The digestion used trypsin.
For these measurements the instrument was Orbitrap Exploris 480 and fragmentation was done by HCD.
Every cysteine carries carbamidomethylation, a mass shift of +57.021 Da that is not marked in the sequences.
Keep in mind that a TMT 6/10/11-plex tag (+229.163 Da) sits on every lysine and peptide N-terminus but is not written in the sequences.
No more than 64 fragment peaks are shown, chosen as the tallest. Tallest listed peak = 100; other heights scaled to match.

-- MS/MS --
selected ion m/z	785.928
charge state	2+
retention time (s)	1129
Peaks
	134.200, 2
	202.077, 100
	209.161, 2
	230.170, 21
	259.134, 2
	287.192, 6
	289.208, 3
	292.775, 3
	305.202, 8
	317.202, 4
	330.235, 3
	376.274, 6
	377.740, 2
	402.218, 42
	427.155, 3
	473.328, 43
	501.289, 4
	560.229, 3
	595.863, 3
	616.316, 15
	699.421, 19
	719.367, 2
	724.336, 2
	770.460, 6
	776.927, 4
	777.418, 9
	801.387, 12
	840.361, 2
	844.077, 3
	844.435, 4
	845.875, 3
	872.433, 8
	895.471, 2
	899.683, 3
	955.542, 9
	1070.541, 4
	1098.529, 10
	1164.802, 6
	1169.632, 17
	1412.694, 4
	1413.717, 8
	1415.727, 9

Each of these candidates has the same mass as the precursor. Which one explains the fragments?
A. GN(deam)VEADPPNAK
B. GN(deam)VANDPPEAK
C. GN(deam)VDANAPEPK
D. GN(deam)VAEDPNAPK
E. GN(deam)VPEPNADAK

C, GN(deam)VDANAPEPK.

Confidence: high
Interpreted peaks: 376.274: y1 | 473.328: y2 | 699.421: y4 | 770.460: y5 | 955.542: y7 | 1169.632: y9 | 287.192: b1 | 402.218: b2 | 501.289: b3 | 616.316: b4 | 801.387: b6 | 872.433: b7 | 1098.529: b9 | 844.435: a7 | 776.927: prec-H2O^2 | 777.418: prec-NH3^2 | 230.170: intact tag